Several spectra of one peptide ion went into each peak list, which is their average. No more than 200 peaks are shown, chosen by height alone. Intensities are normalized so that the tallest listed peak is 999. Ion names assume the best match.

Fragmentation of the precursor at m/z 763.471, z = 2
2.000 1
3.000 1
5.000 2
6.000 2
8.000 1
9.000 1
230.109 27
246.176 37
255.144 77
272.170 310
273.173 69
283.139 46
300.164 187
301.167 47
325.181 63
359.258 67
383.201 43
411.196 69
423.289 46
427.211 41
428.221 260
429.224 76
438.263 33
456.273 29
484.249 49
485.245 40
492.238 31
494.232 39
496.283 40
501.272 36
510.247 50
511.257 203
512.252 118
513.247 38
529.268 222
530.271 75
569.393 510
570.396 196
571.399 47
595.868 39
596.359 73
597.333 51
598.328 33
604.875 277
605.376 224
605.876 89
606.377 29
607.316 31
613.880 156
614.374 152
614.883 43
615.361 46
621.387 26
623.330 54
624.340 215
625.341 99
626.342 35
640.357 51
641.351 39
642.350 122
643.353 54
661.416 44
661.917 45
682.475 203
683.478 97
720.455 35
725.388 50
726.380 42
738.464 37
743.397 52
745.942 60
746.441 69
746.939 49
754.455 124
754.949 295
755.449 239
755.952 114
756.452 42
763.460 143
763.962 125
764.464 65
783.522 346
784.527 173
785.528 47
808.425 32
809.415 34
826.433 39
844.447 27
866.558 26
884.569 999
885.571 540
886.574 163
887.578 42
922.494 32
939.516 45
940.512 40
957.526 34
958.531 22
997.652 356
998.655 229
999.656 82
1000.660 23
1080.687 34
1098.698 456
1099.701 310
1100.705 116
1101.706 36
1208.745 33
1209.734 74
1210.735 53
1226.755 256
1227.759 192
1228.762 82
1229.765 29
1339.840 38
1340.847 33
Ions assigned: 246.18 [y2 +VK], 359.26 [y3 +L], 569.39 [y5 +PI], 682.48 [y6 +L], 783.52 [y7 +T], 884.57 [y8 +T], 997.65 [y9 +I], 1098.70 [y10 +T], 1226.76 [y11 +Q], 613.88 [y11++], 1339.84 [y12 +L], 300.16 [b2 +WL], 428.22 [b3 +Q], 529.27 [b4 +T], 642.35 [b5 +I], 743.40 [b6 +T], 844.45 [b7 +T], 957.53 [b8 +L], 866.56 [y8-H2O], 1080.69 [y10-H2O], 1208.75 [y11-H2O], 1209.73 [y11-NH3], 604.88 [y11-H2O++], 661.42 [y12-H2O++], 411.20 [b3-NH3], 511.26 [b4-H2O], 624.34 [b5-H2O], 725.39 [b6-H2O], 826.43 [b7-H2O], 939.52 [b8-H2O], 272.17 [a2], 501.27 [a4], 754.46 [p-H2O++], 754.95 [p-NH3++], 763.46 [p++], 230.11 [internal QT], 423.29 [internal PILV], 456.27 [internal LQTI], 273.17 [a2 isotope], 301.17 [b2 isotope], 429.22 [b3 isotope], 512.25 [b4-H2O isotope], 513.25 [b4-H2O 2nd isotope], 530.27 [b4 isotope], 570.40 [y5 isotope], 571.40 [y5 2nd isotope], 605.38 [y11-H2O++ isotope], 605.88 [y11-H2O++ 2nd isotope], 606.38 [y11-H2O++ 3rd isotope], 614.37 [y11++ isotope], 614.88 [y11++ 2nd isotope], 625.34 [b5-H2O isotope], 626.34 [b5-H2O 2nd isotope], 643.35 [b5 isotope], 661.92 [y12-H2O++ isotope], 683.48 [y6 isotope], 726.38 [b6-H2O isotope], 755.45 [p-NH3++ isotope], 755.95 [p-NH3++ 2nd isotope], 756.45 [p-NH3++ 3rd isotope], 763.96 [p++ isotope], 764.46 [p++ 2nd isotope], 784.53 [y7 isotope], 785.53 [y7 2nd isotope], 885.57 [y8 isotope], 886.57 [y8 2nd isotope], 887.58 [y8 3rd isotope], 940.51 [b8-H2O isotope], 958.53 [b8 isotope], 998.66 [y9 isotope], 999.66 [y9 2nd isotope], 1000.66 [y9 3rd isotope], 1099.70 [y10 isotope], 1100.71 [y10 2nd isotope], 1101.71 [y10 3rd isotope], 1210.74 [y11-NH3 isotope], 1227.76 [y11 isotope], 1228.76 [y11 2nd isotope], 1229.77 [y11 3rd isotope], 1340.85 [y12 isotope]
Match: WLQTITTLPILVK (0.99)
PTMs: none
Calculated monoisotopic mass: 1524.9280 Da
Share of listed intensity explained: 89%
Bond coverage: 10 of 12
Taxon: Zea mays

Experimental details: The origin of the sample is Zea mays. Ions fragmented via CID.